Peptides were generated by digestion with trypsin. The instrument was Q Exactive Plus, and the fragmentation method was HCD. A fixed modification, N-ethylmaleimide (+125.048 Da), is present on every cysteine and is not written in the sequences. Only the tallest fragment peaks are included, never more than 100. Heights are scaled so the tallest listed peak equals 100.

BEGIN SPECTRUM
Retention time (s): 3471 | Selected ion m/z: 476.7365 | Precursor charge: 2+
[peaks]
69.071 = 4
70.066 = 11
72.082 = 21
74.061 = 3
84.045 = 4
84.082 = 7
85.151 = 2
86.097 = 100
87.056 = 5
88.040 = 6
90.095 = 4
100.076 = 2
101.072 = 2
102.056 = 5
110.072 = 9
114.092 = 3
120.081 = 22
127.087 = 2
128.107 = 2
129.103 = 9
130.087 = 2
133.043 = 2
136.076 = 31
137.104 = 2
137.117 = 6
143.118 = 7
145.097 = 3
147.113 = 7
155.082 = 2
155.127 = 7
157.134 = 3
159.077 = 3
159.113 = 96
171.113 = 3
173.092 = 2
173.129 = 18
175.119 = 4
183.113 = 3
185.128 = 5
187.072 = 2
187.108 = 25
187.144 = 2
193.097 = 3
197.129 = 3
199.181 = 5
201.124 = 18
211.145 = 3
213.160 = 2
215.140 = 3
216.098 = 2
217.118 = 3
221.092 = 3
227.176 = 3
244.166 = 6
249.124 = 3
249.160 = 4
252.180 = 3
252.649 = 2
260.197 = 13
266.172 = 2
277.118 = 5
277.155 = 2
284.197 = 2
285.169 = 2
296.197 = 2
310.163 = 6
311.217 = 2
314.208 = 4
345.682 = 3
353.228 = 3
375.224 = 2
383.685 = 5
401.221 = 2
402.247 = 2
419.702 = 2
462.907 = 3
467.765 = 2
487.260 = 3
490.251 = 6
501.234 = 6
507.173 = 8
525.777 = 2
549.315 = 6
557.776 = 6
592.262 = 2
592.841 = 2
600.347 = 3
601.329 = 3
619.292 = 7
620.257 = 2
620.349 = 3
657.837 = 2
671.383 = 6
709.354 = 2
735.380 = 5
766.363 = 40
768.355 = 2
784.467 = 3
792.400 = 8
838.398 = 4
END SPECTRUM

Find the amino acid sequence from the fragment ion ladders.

The neutral mass calculated from the precursor m/z 476.7365 and charge 2+ is 951.458 Da.

For the y series, read from the C-terminus and start from water plus a proton (19.018):
y1 147.113: +128.095 = K
y2 260.197: +113.084 = L/I
y3 375.224: +115.027 = D
y4 490.251: +115.027 = D
y5 619.292: +129.041 = E
y6 766.363: +147.071 = F
Delta mass, final y ion to intact peptide (MH+): 186.10 = a gap that could be S + V

These singly charged ions give only part of the sequence: [186.10 Da]FEDDLK. L = Leu or Ile.

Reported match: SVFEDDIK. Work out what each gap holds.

The gap of 186.10 is SV, calculated 186.100.
Peptide mass: 951.455 Da (calculated).

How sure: 99%
Assignments: 72.082 immonium V; 84.045 immonium E-18; 84.082 immonium K-17; 86.097 immonium L/I; 88.040 immonium D; 102.056 immonium E; 120.081 immonium F; 129.103 y1-18; 130.087 y1-17; 147.113 y1; 159.113 a2; 187.108 b2; 249.124 FE-28 internal; 260.197 y2; 277.118 FE internal; 375.224 y3; 383.685 y6^2; 490.251 y4; 507.173 FEDD internal; 619.292 y5; 766.363 y6